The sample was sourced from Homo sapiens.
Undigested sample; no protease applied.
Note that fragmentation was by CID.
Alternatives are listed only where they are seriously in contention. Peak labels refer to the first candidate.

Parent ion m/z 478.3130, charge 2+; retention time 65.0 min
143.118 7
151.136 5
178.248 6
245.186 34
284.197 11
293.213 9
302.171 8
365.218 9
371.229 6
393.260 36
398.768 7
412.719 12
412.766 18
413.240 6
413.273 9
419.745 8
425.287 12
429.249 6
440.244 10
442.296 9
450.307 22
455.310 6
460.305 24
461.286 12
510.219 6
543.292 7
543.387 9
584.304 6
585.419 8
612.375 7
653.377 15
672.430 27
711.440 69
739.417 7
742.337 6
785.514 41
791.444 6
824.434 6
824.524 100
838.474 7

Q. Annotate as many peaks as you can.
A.
y2 +LL 245.19
y5 +KAV 543.39
y6 +E 672.43
y7 +L 785.51
y7++ 393.26
b3 +GLL 284.20
b4 +E 413.24
b6 +KA 612.38
b7 +V 711.44
b8 +L 824.52
b8++ 412.77
a2 143.12
int. LEK 371.23

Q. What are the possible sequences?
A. GLLEKAVLL
Confidence in the match: 99%

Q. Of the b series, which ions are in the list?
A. b3, b4, b6, b7 and b8.